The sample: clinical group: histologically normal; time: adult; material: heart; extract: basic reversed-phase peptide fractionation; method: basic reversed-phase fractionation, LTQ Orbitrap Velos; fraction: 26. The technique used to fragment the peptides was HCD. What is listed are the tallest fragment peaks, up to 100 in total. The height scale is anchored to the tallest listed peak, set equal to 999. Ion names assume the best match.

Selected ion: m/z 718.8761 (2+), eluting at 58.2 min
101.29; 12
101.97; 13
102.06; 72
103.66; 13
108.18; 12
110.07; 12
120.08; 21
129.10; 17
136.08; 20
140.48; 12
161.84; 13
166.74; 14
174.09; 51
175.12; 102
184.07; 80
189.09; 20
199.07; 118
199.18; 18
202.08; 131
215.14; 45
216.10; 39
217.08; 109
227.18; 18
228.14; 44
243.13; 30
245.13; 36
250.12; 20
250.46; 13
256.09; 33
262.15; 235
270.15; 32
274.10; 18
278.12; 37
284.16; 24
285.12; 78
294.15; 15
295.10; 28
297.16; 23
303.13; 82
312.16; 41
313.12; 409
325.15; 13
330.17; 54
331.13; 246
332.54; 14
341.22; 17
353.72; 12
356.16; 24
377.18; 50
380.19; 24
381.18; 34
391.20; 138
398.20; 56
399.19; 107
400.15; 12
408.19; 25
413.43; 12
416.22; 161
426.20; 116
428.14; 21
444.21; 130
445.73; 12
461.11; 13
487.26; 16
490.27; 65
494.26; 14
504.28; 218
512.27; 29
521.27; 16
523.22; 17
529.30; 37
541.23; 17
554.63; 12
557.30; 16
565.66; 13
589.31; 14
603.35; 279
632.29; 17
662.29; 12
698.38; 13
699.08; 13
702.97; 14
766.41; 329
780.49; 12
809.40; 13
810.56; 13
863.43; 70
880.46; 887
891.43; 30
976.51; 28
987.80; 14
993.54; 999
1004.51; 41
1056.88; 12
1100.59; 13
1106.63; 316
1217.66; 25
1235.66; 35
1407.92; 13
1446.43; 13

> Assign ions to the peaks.
175.12 → y1
262.15 → y2
391.20 → y3
504.28 → y4
603.35 → y5
766.41 → y6
880.46 → y7
993.54 → y8
1106.63 → y9
1235.66 → y10
202.08 → b3
331.13 → b4
444.21 → b5
557.30 → b6
245.13 → y2-NH3
487.26 → y4-NH3
863.43 → y7-NH3
976.51 → y8-NH3
1217.66 → y10-H2O
184.07 → b3-H2O
313.12 → b4-H2O
426.20 → b5-H2O
174.09 → a3
303.13 → a4
416.22 → a5
529.30 → a6
189.09 → internal SE-CO
199.07 → internal SE-H2O
199.18 → internal II-CO
215.14 → internal EI-CO
217.08 → internal SE
227.18 → internal II
228.14 → internal IN
243.13 → internal EI
250.12 → internal NY-CO
256.09 → internal GSE-H2O
274.10 → internal GSE
278.12 → internal NY
312.16 → internal SEI-H2O
330.17 → internal SEI
341.22 → internal IIN
377.18 → internal NYV
490.27 → internal INYV
102.06 → immonium E
136.08 → immonium Y

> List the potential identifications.
* GGSEIINYVLESR	very strong